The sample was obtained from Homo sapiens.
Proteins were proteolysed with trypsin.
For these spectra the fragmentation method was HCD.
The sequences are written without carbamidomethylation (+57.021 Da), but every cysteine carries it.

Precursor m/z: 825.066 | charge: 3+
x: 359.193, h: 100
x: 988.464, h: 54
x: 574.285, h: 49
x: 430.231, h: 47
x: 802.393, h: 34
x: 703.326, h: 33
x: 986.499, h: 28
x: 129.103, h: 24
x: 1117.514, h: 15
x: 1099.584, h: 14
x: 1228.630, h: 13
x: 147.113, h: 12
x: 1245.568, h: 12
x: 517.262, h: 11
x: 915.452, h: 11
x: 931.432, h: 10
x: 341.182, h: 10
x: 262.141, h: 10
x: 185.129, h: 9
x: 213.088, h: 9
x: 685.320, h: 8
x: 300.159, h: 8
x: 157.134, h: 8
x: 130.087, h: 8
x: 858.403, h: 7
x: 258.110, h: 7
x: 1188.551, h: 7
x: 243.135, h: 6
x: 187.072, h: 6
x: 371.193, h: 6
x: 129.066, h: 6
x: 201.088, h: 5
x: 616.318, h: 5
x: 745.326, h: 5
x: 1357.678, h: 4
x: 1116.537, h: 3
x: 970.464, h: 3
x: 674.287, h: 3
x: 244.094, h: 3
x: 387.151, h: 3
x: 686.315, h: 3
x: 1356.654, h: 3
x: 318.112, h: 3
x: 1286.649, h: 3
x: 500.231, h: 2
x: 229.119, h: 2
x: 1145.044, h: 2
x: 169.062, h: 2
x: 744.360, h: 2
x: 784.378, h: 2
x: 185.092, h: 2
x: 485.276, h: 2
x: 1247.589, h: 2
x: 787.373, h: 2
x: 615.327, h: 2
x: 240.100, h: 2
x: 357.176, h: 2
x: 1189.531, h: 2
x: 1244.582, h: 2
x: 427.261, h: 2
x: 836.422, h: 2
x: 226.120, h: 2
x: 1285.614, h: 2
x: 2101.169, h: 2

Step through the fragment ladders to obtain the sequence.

Precursor: m/z 825.066; charge: 3+; neutral mass: 2472.176 Da.

y series, read from the C-terminus, beginning at water plus a proton (19.018):
y1 147.113: +128.095 = K
y2 262.141: +115.028 = D
y3 359.193: +97.052 = P
y4 430.231: +71.038 = A
y5 517.262: +87.031 = S
y6 574.285: +57.023 = G
y7 703.326: +129.041 = E
y8 802.393: +99.067 = V
y9 931.432: +129.039 = tentatively E
y10 988.464: +57.032 = G
y11 1117.514: +129.050 = E
y12 1188.551: +71.037 = A
y13 1245.568: +57.017 = G
From: last y ion; to: whole peptide (MH+); difference: 1227.62 = a gap, not read here

b ions, from the N-terminus, starting at a proton (1.007):
b 485.276: +484.269 = a gap, not read here
b 616.318: +131.042 = M
b 915.452: +299.134 = a gap, not read here
b 986.499: +71.047 = A
b 1099.584: +113.085 = L/I
b 1228.630: +129.046 = E

That gives {484.269}M{299.134}ALEGAEG{129.039}VEGSAPDK; these steps do not settle the rest. L = Leu or Ile.

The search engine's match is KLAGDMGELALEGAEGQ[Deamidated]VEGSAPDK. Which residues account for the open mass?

KLAGD accounts for the 484.269 gap (calc. 484.265).
GEL accounts for the 299.134 gap (calc. 299.148).
Q[Deamidated] accounts for the 129.039 gap (calc. 129.043).
The peptide's calculated mass is 2472.169 Da.

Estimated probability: 0.99
Annotated peaks:
internal-AG	129.066
y1-H2O	129.103
y1-NH3	130.087
y1	147.113
internal-LA-CO	157.134
internal-GE-H2O	169.062
internal-PD-CO	185.092
internal-LA	185.129
internal-GE	187.072
internal-AE	201.088
internal-PD	213.088
internal-Q[Deamidated]V	229.119
internal-EGA-H2O	240.100
b5++	243.135
internal-AGD	244.094
internal-EGA	258.110
y2	262.141
internal-GEL	300.159
internal-MGE	318.112
y3-H2O	341.182
internal-LAGD	357.176
y3	359.193
internal-GELA	371.193
internal-EGAE	387.151
y4	430.231
b5	485.276
y5-NH3	500.231
y5	517.262
y6	574.285
b6	616.318
y7-H2O	685.320
y7	703.326
y15++	744.360
b8-H2O	784.378
y8	802.393
y17++	836.422
b9	915.452
y9	931.432
y10-H2O	970.464
b10	986.499
y10	988.464
b11	1099.584
y11	1117.514
y12	1188.551
b12	1228.630
y13	1245.568